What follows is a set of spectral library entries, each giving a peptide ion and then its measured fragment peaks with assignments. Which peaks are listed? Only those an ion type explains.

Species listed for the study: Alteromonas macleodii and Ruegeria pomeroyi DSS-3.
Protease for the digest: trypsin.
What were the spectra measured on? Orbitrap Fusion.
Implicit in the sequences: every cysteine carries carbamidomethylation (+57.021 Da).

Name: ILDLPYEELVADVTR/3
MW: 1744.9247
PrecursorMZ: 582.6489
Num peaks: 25
171.112 46 internal-VA
175.119 359 y1
199.180 259 a2
201.124 125 internal-VT
227.176 124 b2
229.119 91 internal-LD
233.128 177 internal-PY-CO
259.140 121 y2-NH3
261.122 164 internal-PY
276.166 392 y2
286.139 55 internal-VAD
342.202 290 b3
375.235 435 y3
390.167 271 internal-PYE
455.287 89 b4
490.262 419 y4
519.208 270 internal-PYEE
561.298 999 y5
632.294 140 internal-PYEEL
646.334 43 y11^2
660.366 703 y6
773.446 210 y7
902.496 130 y8
973.483 160 b8
1031.545 48 y9
Estimated confidence: confident